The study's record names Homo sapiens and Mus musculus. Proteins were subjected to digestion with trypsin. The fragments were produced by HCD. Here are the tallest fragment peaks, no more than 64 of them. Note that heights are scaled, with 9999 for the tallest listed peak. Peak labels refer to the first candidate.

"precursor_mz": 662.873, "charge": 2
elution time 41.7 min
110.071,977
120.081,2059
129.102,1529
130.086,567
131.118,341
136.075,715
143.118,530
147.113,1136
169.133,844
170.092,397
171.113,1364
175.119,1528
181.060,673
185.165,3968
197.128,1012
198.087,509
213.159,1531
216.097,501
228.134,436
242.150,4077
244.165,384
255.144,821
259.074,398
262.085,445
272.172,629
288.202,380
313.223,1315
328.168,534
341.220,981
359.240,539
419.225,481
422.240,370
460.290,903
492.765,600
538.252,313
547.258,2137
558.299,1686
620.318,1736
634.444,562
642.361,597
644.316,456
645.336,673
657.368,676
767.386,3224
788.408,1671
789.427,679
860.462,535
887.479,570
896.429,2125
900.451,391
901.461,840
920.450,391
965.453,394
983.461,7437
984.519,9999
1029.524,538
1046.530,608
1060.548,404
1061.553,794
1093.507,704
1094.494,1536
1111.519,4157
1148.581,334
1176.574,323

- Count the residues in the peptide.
  The peptide has 13 residues.

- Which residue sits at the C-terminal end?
  The residue is arginine (R).

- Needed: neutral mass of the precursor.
  1323.731 Da, i.e. (m/z − 1.00728) × 2.

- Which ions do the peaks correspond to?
  242.150	b(3)
558.299	y(5)
788.408	y(7)
175.119	y(1)
171.113	b(2)
313.223	a(4)
341.220	b(4)
657.368	y(6)
492.765	y(9)^2
887.479	y(8)
328.168	internal PVM
143.118	a(2)
228.134	internal GAV

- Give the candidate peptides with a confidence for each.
  1) IGAVPVMVPAQSR (confident, 99%)
Probably co-isolated: VLQSEFC(cam)TAIR, charge 2, m/z 662.34; its peaks: b(2) 213.159, y(2) 288.202, y(3) 359.240, y(4) 460.290, y(5) 620.318, y(6) 767.386, y(7) 896.429, y(8) 983.461, y(9) 1111.519